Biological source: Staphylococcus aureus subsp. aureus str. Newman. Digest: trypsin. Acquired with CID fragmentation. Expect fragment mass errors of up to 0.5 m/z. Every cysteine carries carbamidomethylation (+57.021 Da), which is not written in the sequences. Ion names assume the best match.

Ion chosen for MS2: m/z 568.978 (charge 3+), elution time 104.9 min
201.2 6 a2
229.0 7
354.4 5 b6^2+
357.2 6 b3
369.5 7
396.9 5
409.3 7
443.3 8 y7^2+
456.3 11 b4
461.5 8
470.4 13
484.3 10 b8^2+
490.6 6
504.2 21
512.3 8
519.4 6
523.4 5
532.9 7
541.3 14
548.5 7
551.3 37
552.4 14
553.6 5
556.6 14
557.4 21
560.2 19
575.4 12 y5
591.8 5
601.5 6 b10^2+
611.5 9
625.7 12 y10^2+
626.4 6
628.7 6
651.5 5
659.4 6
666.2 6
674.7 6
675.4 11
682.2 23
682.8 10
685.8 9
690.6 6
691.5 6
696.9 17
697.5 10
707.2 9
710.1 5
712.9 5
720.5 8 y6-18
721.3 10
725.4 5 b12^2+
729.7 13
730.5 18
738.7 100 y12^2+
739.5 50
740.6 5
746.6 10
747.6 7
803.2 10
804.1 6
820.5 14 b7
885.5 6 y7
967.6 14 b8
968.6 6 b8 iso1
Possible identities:
#1 VEQVK(+8.01)DLFYATFTK(+8.01): near certain
Mods: a heavy SILAC label on K5 and a heavy SILAC label on K14 | Share of listed intensity explained: 31% | Backbone bonds with an ion: 9 of 13 | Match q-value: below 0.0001 | Protein: 2,3-bisphosphoglycerate-independent phosphoglycerate mutase (gpmI, P64269) | Residues: 278-291 | Precursor neutral mass: 1703.912 Da | Order taken from the database: V1-E2, K5-D6, T11-F12, T13-K14